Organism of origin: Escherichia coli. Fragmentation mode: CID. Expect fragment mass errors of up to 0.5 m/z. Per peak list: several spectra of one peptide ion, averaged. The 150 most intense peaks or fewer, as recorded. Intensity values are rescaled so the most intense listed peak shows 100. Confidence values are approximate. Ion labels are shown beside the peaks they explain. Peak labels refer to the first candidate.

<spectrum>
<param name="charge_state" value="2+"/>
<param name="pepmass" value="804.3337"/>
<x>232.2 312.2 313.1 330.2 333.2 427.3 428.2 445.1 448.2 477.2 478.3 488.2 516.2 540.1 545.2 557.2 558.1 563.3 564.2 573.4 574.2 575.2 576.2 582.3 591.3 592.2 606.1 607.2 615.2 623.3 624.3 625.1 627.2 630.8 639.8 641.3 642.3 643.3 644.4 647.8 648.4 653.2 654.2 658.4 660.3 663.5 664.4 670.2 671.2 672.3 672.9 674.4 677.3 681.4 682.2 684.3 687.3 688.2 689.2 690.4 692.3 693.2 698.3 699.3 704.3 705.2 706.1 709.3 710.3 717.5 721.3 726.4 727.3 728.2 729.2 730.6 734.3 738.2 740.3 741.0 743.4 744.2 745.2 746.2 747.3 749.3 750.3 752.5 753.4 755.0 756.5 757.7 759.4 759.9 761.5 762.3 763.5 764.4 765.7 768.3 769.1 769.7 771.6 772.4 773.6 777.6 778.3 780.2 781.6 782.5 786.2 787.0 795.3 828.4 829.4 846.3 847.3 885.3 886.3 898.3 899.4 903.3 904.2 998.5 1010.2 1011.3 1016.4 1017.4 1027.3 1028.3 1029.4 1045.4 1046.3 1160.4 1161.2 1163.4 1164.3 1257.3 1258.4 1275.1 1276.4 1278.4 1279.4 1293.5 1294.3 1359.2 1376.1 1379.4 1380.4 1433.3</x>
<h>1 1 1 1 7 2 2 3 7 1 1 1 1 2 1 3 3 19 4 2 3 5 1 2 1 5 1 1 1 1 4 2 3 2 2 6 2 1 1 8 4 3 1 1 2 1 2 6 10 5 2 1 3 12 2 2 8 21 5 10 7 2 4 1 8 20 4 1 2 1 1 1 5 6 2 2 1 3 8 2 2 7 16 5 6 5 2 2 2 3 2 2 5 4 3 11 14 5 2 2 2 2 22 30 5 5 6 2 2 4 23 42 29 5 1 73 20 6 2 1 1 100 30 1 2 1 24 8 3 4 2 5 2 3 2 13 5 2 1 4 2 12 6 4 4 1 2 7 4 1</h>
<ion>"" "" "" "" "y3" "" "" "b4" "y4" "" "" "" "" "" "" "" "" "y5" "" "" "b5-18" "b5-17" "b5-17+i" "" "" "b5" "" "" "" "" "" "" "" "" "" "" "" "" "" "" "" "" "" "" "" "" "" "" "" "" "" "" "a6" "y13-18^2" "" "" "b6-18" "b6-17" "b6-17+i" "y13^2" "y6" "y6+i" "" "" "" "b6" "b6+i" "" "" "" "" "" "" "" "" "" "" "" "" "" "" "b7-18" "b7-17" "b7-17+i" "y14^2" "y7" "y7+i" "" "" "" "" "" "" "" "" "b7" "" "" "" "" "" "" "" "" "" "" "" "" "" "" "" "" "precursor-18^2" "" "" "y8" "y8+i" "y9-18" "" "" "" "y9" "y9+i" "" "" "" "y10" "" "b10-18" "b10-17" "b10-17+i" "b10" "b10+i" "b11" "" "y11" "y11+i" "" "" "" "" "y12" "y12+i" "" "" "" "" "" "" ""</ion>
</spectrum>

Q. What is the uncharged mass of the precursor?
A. 1606.653 Da, i.e. (m/z − 1.00728) × 2.

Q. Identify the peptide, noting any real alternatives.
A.
1) NNTDM(+15.99)LGPGEDDTGR (confidence 99%)

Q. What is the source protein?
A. ABC transporter ATP-binding protein ModF (modF, P31060), residues 86 to 100.

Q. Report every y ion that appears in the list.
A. y3, y4, y5, y6, y7, y8, y9, y10, y11, y12, y13 and y14.

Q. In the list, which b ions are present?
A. b4, b5, b6, b7, b10 and b11.